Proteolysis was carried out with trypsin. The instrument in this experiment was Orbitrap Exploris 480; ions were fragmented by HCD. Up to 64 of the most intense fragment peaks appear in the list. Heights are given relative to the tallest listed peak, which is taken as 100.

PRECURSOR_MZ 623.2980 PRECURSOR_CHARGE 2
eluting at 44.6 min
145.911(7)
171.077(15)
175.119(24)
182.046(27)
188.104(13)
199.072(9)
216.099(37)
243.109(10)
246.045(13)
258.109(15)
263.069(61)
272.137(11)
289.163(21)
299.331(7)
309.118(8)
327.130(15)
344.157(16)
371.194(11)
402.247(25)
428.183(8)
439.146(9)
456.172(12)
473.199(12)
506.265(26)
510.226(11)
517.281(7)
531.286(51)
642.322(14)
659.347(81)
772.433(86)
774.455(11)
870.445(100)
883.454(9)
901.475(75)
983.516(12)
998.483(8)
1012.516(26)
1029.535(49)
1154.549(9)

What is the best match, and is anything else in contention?
- DM[Oxidation]LPQQNIDR [99%]

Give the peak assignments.
y1 = 175.119, y4 = 517.281, y7 = 870.445, y8 = 983.516, b2 = 263.069, b4 = 473.199, y2-H2O = 272.137, b2-CH4SO = 199.072

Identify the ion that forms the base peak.
It is y7 at m/z 870.445: the last 7 residues (PQQNIDR), charge 1+.